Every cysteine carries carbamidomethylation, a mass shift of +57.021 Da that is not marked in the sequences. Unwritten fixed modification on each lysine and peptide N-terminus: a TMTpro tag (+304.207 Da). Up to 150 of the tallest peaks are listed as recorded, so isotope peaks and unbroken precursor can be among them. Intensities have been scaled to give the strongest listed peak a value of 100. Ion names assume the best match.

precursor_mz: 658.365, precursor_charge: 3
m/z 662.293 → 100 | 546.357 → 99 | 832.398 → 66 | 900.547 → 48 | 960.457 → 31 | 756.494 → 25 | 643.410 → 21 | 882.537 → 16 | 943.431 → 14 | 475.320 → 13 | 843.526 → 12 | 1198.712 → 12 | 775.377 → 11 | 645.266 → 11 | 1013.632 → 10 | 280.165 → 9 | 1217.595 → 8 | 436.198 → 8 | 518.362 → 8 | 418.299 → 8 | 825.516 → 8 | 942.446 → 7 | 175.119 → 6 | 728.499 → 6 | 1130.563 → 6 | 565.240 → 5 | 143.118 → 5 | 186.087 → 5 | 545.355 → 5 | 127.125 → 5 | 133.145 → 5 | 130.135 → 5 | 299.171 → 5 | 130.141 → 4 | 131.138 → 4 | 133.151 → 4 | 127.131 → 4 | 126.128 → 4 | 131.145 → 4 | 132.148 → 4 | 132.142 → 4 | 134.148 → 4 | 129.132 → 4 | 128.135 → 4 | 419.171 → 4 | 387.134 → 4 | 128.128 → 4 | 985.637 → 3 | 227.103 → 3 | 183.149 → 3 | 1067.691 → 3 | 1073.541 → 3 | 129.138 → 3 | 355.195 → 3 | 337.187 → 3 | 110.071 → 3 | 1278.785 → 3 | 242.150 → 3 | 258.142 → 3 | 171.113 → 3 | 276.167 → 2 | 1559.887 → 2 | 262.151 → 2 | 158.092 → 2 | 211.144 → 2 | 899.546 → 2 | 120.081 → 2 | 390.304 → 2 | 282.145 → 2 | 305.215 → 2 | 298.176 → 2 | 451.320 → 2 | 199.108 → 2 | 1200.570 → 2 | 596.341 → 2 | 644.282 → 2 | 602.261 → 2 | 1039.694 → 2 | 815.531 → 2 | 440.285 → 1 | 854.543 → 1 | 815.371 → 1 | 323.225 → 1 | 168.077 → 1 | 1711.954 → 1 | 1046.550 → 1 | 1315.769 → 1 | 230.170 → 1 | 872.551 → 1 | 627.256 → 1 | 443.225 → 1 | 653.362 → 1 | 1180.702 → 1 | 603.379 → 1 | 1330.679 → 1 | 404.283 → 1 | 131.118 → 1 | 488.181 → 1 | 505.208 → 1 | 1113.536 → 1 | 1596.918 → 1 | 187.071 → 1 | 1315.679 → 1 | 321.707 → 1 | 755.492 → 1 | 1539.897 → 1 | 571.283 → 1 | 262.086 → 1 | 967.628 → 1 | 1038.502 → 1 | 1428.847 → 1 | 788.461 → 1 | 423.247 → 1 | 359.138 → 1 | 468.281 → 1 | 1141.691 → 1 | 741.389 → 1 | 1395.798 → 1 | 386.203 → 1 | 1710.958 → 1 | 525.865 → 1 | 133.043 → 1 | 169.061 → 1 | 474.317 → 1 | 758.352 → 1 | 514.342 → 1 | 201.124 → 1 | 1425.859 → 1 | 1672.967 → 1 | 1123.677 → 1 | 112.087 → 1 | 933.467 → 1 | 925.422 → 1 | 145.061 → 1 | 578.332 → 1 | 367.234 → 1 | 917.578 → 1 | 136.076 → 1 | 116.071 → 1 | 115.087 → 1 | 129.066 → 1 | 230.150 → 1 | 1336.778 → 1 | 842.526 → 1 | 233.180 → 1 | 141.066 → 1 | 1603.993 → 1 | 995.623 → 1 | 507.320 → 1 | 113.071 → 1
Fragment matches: 112.087 is imm(R-17) | 126.128 is reporter ion | 127.125 is reporter ion | 127.131 is reporter ion | 128.128 is reporter ion | 128.135 is reporter ion | 129.066 is internal GA | 129.132 is reporter ion | 129.138 is reporter ion | 130.135 is reporter ion | 130.141 is reporter ion | 131.138 is reporter ion | 131.145 is reporter ion | 132.142 is reporter ion | 132.148 is reporter ion | 133.043 is imm(C(cam)) | 133.145 is reporter ion | 133.151 is reporter ion | 134.148 is reporter ion | 143.118 is internal GL-28 | 145.061 is internal SG | 158.092 is y1-17 | 171.113 is internal GL | 175.119 is y1 | 183.149 is internal PL-28 | 186.087 is internal QG | 199.108 is internal PE-28 | 201.124 is internal LS | 211.144 is internal PL | 227.103 is internal PE | 242.150 is internal LQ | 262.086 is internal CT | 276.167 is y2 | 280.165 is internal PLS-18 | 298.176 is internal PLS | 299.171 is internal GLQ | 305.215 is cleaved tag | 386.203 is internal SGLQ | 387.134 is internal PEC | 390.304 is a1 | 418.299 is b1 | 419.171 is y3-17 | 436.198 is y3 | 468.281 is internal PLSGL | 475.320 is b2 | 488.181 is internal PECT | 518.362 is a3 | 546.357 is b3 | 565.240 is y4 | 596.341 is internal PLSGLQ | 643.410 is b4 | 644.282 is y5-18 | 645.266 is y5-17 | 662.293 is y5 | 728.499 is a5 | 756.494 is b5 | 758.352 is y6-17 | 775.377 is y6 | 815.371 is y7-17 | 815.531 is a6 | 825.516 is b6-18 | 832.398 is y7 | 843.526 is b6 | 872.551 is a7 | 882.537 is b7-18 | 900.547 is b7 | 942.446 is y8-18 | 943.431 is y8-17 | 960.457 is y8 | 985.637 is a8 | 995.623 is b8-18 | 1013.632 is b8 | 1073.541 is y9 | 1113.536 is y10-17 | 1123.677 is b9-18 | 1130.563 is y10 | 1141.691 is b9 | 1180.702 is b10-18 | 1198.712 is b10 | 1200.570 is y11-17 | 1217.595 is y11 | 1330.679 is y12
Proposed sequence: LGAPLSGLQGLPECTR
Conf.: secure
Theoretical neutral mass: 1972.0736 Da | Bonds covered: 15 of 15 | Precursor neutral mass: 1972.073 Da

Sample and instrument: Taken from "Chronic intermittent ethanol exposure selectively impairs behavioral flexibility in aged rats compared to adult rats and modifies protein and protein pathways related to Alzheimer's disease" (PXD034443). Species of origin: Rattus norvegicus. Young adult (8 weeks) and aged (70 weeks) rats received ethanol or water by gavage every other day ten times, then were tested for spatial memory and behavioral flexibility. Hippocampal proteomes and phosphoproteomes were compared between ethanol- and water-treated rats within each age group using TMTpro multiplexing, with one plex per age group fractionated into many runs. Protease for the digest: trypsin. MS instrument: Q Exactive HF.